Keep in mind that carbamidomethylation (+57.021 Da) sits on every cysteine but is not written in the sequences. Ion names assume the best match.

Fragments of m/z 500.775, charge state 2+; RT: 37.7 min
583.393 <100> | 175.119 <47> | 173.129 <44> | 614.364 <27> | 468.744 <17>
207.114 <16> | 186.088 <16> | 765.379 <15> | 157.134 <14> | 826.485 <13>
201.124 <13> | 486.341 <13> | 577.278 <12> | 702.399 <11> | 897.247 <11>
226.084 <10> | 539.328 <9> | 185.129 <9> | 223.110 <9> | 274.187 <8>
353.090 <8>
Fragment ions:
175.12 y(1)
274.19 y(2)
486.34 y(4)
583.39 y(5)
826.49 y(7)
ID: SSNEPIVVR (0.99)
Mods: none
Elemental formula: C42H73N13O15
Calculated monoisotopic mass: 999.5349 Da
Share of listed intensity explained: 43%
Bond coverage: 5 of 8
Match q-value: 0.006
Protein match: PLD phosphodiesterase domain-containing protein (THAPS_7024, B5YN52)
Measured neutral mass: 999.535 Da
Stretches of unproven order: N3-E4, I6-V7

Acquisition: Recorded for this sample: organism: Thalassiosira pseudonana; strain: CCMP1335; material: whole cells; treatment: cobalt added (no zinc); time: log phase; medium: EDTA-buffered trace metal seawater medium. The proteins underwent trypsin digestion. The peptides were measured on Q Exactive.